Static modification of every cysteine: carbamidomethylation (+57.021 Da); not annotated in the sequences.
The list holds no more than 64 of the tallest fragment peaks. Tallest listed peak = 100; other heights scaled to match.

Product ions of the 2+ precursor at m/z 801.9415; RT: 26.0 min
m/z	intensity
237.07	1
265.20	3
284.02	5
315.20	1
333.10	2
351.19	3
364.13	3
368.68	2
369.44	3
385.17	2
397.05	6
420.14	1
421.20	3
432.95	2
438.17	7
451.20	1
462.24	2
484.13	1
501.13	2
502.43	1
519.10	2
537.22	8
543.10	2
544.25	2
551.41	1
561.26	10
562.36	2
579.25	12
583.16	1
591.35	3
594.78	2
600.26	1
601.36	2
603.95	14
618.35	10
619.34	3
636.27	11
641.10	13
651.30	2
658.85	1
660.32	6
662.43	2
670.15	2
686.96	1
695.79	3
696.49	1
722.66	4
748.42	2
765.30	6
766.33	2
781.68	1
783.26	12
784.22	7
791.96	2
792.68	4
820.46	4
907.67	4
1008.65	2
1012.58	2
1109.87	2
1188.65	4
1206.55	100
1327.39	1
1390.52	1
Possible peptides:
* LVAIPTTSGTASEVTR	99%
Theoretical neutral mass: 1601.8625 Da | Error: +3.7 ppm | Intensity explained: 54% | Precursor neutral mass: 1601.868 Da | Order not shown by the fragments: L1-V2, P5-T6, T7-S8, G9-A11, S12-R16
Marked peaks:
237.07	1	unknown
265.20	3	unknown
284.02	5	b3
315.20	1	unknown
333.10	2	unknown
351.19	3	unknown
364.13	3	unknown
368.68	2	unknown
369.44	3	a4
385.17	2	unknown
397.05	6	b4
420.14	1	unknown
421.20	3	unknown
432.95	2	unknown
438.17	7	unknown
451.20	1	unknown
462.24	2	unknown
484.13	1	unknown
501.13	2	unknown
502.43	1	unknown
519.10	2	unknown
537.22	8	unknown
543.10	2	unknown
544.25	2	unknown
551.41	1	unknown
561.26	10	unknown
562.36	2	unknown
579.25	12	unknown
583.16	1	unknown
591.35	3	y5
594.78	2	unknown
600.26	1	unknown
601.36	2	unknown
603.95	14	y12^2+
618.35	10	unknown
619.34	3	unknown
636.27	11	unknown
641.10	13	unknown
651.30	2	unknown
658.85	1	unknown
660.32	6	y13^2+
662.43	2	unknown
670.15	2	unknown
686.96	1	unknown
695.79	3	y14^2+
696.49	1	unknown
722.66	4	unknown
748.42	2	unknown
765.30	6	b8-H2O
766.33	2	b8-H2O isotope
781.68	1	unknown
783.26	12	b8
784.22	7	b8 isotope
791.96	2	unknown
792.68	4	unknown
820.46	4	y8
907.67	4	unknown
1008.65	2	y10
1012.58	2	unknown
1109.87	2	unknown
1188.65	4	y12-H2O
1206.55	100	y12
1327.39	1	unknown
1390.52	1	unknown

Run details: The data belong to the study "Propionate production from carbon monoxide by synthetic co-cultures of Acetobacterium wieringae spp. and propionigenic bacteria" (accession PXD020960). Species listed for the study: Acetobacterium wieringae and Anaerotignum neopropionicum DSM 3847. The sample: strain: Acetobacterium wieringae strain JM + Anaerotignum neopropionicum DSM 3847; material: cell pellet; treatment: carbon monoxide with 20 mM acetate; medium: basal medium with 1 mM formate, 0.1 g/L yeast extract, 20 mM acetate, CO/N2/CO2 (50:30:20) headspace; time: day 15; extract: SDS lysate, in-gel trypsin digest; fraction: gel slice 2. Enzyme: trypsin. The instrument in this experiment was LTQ Orbitrap; ions were fragmented by CID. Expect fragment mass errors of up to 0.5 m/z.